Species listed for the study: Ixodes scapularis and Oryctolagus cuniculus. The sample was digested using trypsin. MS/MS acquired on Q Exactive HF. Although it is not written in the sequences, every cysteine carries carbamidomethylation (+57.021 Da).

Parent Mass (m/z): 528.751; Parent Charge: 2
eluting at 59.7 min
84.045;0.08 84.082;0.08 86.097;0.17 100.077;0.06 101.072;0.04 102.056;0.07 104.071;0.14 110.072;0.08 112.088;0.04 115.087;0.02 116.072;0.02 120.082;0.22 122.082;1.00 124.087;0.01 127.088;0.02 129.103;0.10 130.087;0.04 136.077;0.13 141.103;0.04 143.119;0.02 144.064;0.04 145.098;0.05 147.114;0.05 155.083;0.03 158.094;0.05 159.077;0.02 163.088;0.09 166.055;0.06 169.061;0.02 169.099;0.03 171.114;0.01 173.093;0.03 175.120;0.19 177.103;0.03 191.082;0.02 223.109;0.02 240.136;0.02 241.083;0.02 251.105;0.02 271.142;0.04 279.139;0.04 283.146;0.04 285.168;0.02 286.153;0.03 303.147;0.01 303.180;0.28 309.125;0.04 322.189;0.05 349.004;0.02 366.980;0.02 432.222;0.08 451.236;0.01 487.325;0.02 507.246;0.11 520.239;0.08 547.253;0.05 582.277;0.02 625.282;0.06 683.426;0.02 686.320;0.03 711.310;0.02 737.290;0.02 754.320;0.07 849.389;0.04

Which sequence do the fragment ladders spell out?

The uncharged mass of the precursor at m/z 528.751 (2+) is 1055.487 Da.

y series, C-terminal end first, starting from the mass of water plus a proton (19.018):
y1 175.120: +156.102 = R
y2 303.180: +128.060 = Q
y3 432.222: +129.042 = E
y4 547.253: +115.031 = D
Beyond the last y ion, up to the whole peptide (MH+): 509.24 = unidentified residues

Stepping through the b ions from the N-terminus, beginning from a proton (1.007):
b1 191.082: +190.075 = F with the terminal +43.01
b ion 625.282: +434.200 = unidentified residues
b ion 754.320: +129.038 = E
From: last b ion; to: whole peptide (MH+ - H2O); difference: 284.16 = a gap consistent with Q + R

From b 191.082, y 547.253 and the neutral mass: 319.17 = a gap consistent with R + Y

Reading, N- to C-terminus: (+43.01)-F<319.17>DEQR (unresolved stretches are given as masses).

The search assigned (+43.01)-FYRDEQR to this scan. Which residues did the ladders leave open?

YR accounts for the 319.17 gap (calc. 319.164).
Its calculated mass is 1055.478 Da, and the precursor gives 1055.487.

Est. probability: 90%
Peak assignments:
immonium E-H2O 84.045
immonium Q 101.072
immonium E 102.056
immonium R-NH3 112.088
immonium F 120.082
immonium Y 136.077
y1-NH3 158.094
a1 163.088
y1 175.120
b1 191.082
y2-H2O 285.168
y2-NH3 286.153
y2 303.180
y3 432.222
precursor-NH3++ 520.239
y4 547.253
b4 625.282
y5-NH3 686.320
b5-NH3 737.290
b5 754.320
y6-NH3 849.389